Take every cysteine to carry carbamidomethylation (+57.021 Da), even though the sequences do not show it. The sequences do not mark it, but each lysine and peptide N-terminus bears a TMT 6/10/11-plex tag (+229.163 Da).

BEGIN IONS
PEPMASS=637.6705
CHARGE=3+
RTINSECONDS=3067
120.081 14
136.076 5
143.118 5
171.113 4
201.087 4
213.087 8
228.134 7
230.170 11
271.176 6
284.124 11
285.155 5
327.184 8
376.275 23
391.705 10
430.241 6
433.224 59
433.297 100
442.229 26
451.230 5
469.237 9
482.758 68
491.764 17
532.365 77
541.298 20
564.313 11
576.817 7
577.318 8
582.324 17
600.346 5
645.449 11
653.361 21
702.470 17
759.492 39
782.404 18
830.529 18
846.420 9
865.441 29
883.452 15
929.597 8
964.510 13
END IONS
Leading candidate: LMVAYLDEM[Oxidation]GLPGTR (very weak); or LM[Oxidation]VAYLDEMGLPGTR (very weak); or AENGTHRIRGCGTPR (very weak)
Annotated peaks for the first candidate: 430.241 -> y4; 600.346 -> y6; 582.324 -> y6-H2O; 136.076 -> imm. Y; 230.170 -> whole tag

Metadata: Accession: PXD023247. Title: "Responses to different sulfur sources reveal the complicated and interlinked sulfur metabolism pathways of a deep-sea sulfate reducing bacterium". Source species: Oceanidesulfovibrio marinus. The sample: run type: fraction series; strain: CS1; material: cells. The peptides result from digestion with trypsin. Instrument and fragmentation method: Q Exactive Plus, HCD.